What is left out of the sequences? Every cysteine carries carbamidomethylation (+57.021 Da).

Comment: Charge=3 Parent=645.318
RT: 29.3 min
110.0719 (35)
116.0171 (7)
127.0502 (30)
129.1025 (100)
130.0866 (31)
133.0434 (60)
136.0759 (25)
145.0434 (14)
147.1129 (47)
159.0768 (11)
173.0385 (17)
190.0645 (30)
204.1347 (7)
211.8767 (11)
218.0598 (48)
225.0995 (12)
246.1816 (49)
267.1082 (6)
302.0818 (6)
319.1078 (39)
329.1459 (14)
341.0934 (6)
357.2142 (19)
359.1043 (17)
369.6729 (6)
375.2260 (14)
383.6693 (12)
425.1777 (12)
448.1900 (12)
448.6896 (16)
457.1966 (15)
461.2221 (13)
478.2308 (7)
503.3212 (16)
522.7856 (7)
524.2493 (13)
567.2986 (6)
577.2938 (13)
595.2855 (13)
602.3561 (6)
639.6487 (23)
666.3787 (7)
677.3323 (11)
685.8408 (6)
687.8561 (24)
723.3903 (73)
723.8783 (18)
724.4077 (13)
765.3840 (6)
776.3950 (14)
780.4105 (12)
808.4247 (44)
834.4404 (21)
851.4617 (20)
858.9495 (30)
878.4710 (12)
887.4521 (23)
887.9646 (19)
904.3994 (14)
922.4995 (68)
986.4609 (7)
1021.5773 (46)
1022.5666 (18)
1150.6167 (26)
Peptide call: CGTGLASHEVAQGYKEVK 99%
Formula: C82H132N24O28S
Calculated monoisotopic mass: 1932.9364 Da
Explained intensity: 68%
Bond coverage: 13 of 17
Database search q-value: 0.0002
Protein match: Isoleucine--tRNA ligase (ileS, Q182V2)
Species: Clostridioides difficile
Measured neutral mass: 1932.932 Da
Residues the ladder does not order: G4-A6, S7-H8, Q12-G13
Annotated peaks:
147.1129: y(1) +K
246.1816: y(2) +V
375.2260: y(3) +E
503.3212: y(4) +K
666.3787: y(5) +Y
851.4617: y(7) +QG
922.4995: y(8) +A
1021.5773: y(9) +V
1150.6167: y(10) +E
687.8561: y(12)(2+) +SH
808.4247: y(15)(2+) +GLA
858.9495: y(16)(2+) +T
887.4521: y(17)(2+) +G
218.0598: b(2) +CG
319.1078: b(3) +T
457.1966: b(9)(2+)
129.1025: y(1)-H2O
130.0866: y(1)-NH3
357.2142: y(3)-H2O
834.4404: y(7)-NH3
567.2986: y(10)-NH3(2+)
383.6693: b(8)-H2O(2+)
448.1900: b(9)-H2O(2+)
133.0434: a(1)
190.0645: a(2)
639.6487: precursor-NH3(3+)
159.0768: internal GT
225.0995: internal SH
267.1082: internal HE
425.1777: internal ASHE
478.2308: internal GYKE
110.0719: imm. H
136.0759: imm. Y

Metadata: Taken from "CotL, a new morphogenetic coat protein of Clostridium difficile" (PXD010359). The sample was prepared from Clostridioides difficile 630. Enzymatic digestion was performed using trypsin. Note that the data were acquired on Q Exactive HF with HCD fragmentation.